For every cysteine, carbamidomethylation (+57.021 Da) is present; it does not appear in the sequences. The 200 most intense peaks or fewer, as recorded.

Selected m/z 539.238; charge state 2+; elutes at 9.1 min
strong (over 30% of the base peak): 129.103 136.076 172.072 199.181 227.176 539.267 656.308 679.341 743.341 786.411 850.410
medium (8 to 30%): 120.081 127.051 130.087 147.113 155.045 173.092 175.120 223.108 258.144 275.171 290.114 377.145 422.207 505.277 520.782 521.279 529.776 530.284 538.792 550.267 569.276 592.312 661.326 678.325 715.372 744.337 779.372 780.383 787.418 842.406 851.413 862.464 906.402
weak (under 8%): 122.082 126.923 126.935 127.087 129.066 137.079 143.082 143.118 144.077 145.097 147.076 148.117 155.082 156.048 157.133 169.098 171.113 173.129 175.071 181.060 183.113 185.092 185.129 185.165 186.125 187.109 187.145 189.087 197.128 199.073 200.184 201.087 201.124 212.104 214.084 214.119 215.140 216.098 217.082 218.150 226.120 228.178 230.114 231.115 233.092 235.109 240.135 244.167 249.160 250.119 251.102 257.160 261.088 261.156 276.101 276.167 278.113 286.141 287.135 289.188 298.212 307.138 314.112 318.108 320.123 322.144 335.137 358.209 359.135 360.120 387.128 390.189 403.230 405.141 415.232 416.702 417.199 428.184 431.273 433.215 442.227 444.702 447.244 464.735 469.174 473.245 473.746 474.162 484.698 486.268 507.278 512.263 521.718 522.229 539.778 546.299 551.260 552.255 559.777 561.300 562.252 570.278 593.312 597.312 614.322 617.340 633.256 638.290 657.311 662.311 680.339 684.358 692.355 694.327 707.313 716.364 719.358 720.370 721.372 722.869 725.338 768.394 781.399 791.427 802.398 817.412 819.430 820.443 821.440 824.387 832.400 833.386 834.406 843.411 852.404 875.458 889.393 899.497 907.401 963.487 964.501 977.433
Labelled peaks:
147.113 y1
275.171 y2
422.207 y3
569.276 y4
656.308 y5
743.341 y6
906.402 y7
172.072 b2
335.137 b3
129.103 y1-H2O
130.087 y1-NH3
257.160 y2-H2O
258.144 y2-NH3
358.209 y3-CH4SO
505.277 y4-CH4SO
552.255 y4-NH3
592.312 y5-CH4SO
679.341 y6-CH4SO
842.406 y7-CH4SO
444.702 y7-H2O^2+
155.045 b2-NH3
318.108 b3-NH3
405.141 b4-NH3
144.077 a2
307.138 a3
469.174 internal SSFM[Oxidation]
120.081 imm(F)
136.076 imm(Y)
137.079 imm(Y) M+1
148.117 y1 M+1
156.048 b2-NH3 M+1
570.278 y4 M+1
593.312 y5-CH4SO M+1
657.311 y5 M+1
680.339 y6-CH4SO M+1
843.411 y7-CH4SO M+1
907.401 y7 M+1
Suggested sequence: GNYSSFM[Oxidation]QK
Confidence: near certain, 99%
Mods: oxidation on M7; Share of listed intensity explained: 40%; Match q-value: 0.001; Source protein: glutamine--fructose-6-phosphate transaminase (isomerizing) (Gfpt1, A0A2B4RRL5); Position in protein: 317-325; Protein's organism: Stylophora pistillata; Residues whose order the peaks leave open: G1-N2

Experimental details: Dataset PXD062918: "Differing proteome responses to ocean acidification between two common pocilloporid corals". Source organism: Stylophora pistillata. Conditions of this sample: material: whole body tissue; treatment: seawater pCO2 ~940 ppm; time: 62 days; medium: seawater at 28 C; method: Q Exactive HF, label-free. Digestion: trypsin. MS2 fragmentation method: HCD.